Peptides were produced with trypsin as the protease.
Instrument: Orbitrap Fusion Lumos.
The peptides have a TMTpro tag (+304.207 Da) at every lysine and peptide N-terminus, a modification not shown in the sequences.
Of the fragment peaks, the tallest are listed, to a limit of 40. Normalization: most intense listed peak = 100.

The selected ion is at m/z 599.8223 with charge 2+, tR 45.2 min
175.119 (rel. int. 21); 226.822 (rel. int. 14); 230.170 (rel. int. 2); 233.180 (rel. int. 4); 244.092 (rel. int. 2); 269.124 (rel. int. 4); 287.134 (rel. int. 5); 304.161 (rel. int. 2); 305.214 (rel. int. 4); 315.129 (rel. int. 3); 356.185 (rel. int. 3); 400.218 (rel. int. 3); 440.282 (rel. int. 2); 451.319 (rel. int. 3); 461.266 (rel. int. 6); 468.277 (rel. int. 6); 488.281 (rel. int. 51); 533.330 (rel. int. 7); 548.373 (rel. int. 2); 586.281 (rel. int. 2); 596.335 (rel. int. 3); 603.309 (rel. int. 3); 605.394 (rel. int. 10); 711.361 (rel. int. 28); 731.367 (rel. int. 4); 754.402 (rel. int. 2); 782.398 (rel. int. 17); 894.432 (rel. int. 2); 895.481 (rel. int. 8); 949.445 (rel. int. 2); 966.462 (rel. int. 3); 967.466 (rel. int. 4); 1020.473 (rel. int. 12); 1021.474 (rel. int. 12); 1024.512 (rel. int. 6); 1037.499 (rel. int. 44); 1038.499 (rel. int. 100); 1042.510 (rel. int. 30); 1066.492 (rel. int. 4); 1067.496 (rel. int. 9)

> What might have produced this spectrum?
YQDALER
Est. probability: 99%
Also possible: none in contention

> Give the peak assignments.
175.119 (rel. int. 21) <y1>; 226.822 (rel. int. 14) <unassigned>; 230.170 (rel. int. 2) <unassigned>; 233.180 (rel. int. 4) <unassigned>; 244.092 (rel. int. 2) <unassigned>; 269.124 (rel. int. 4) <unassigned>; 287.134 (rel. int. 5) <y2-NH3>; 304.161 (rel. int. 2) <y2>; 305.214 (rel. int. 4) <whole tag>; 315.129 (rel. int. 3) <int. QDA>; 356.185 (rel. int. 3) <unassigned>; 400.218 (rel. int. 3) <y3-NH3>; 440.282 (rel. int. 2) <a1>; 451.319 (rel. int. 3) <unassigned>; 461.266 (rel. int. 6) <unassigned>; 468.277 (rel. int. 6) <b1>; 488.281 (rel. int. 51) <y4>; 533.330 (rel. int. 7) <unassigned>; 548.373 (rel. int. 2) <unassigned>; 586.281 (rel. int. 2) <y5-NH3>; 596.335 (rel. int. 3) <b2>; 603.309 (rel. int. 3) <y5>; 605.394 (rel. int. 10) <unassigned>; 711.361 (rel. int. 28) <b3>; 731.367 (rel. int. 4) <y6>; 754.402 (rel. int. 2) <a4>; 782.398 (rel. int. 17) <b4>; 894.432 (rel. int. 2) <unassigned>; 895.481 (rel. int. 8) <b5>; 949.445 (rel. int. 2) <unassigned>; 966.462 (rel. int. 3) <unassigned>; 967.466 (rel. int. 4) <unassigned>; 1020.473 (rel. int. 12) <unassigned>; 1021.474 (rel. int. 12) <unassigned>; 1024.512 (rel. int. 6) <unassigned>; 1037.499 (rel. int. 44) <unassigned>; 1038.499 (rel. int. 100) <unassigned>; 1042.510 (rel. int. 30) <unassigned>; 1066.492 (rel. int. 4) <unassigned>; 1067.496 (rel. int. 9) <unassigned>

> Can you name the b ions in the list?
b1, b2, b3, b4 and b5.

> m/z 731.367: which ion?
m/z 731.367 represents y6, namely the last 6 residues (QDALER), charge 1+.